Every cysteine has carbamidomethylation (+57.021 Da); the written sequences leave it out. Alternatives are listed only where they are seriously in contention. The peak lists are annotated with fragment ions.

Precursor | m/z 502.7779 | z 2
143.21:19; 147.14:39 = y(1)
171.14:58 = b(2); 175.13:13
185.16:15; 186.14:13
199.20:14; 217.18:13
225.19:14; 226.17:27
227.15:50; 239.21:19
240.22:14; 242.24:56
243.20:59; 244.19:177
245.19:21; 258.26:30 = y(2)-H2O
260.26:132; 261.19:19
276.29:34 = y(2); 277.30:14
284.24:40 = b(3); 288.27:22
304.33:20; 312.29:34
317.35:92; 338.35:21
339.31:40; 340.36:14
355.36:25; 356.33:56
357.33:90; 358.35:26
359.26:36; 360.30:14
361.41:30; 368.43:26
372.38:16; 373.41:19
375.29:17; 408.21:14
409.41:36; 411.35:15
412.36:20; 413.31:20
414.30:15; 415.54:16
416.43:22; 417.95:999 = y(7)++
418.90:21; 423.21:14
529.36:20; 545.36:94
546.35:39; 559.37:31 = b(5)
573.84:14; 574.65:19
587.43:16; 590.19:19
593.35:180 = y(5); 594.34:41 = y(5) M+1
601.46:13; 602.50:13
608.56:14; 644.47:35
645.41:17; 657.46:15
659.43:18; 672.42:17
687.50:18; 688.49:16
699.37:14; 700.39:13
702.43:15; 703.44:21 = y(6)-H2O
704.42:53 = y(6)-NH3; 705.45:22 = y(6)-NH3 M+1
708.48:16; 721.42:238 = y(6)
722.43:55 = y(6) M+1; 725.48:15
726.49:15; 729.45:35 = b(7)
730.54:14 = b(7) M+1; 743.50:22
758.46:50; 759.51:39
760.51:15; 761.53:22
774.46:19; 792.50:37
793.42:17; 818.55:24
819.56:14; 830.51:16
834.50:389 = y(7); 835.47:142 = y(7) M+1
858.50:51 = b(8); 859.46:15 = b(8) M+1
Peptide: AVLQM[+15.9949]GLEK [very likely, 95%]
Formula: C43H77N11O14S | Calculated monoisotopic mass: 1003.5372 Da | Error: +4.0 ppm | Backbone bonds with an ion: 6 of 8 | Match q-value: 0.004 | Protein's organism: Bdellovibrio bacteriovorus | Measured neutral mass: 1003.541 Da | Order not fixed by the main ion series: A1-V2, G6-L7

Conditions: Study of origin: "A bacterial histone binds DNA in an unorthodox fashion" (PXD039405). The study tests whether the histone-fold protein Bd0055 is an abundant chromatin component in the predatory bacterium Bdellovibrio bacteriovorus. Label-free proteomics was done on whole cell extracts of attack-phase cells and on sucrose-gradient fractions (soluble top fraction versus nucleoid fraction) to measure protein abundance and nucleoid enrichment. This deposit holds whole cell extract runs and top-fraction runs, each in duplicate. Recorded for this sample: organism: Bdellovibrio bacteriovorus; material: cells; extract: sucrose gradient top fraction (soluble cytosolic proteins); method: LTQ Orbitrap Velos, CID, 120 min stepped gradient. Cleavage enzyme: trypsin. Spectra were acquired by CID fragmentation. Low-resolution MS/MS; allow 0.5 m/z on fragment masses.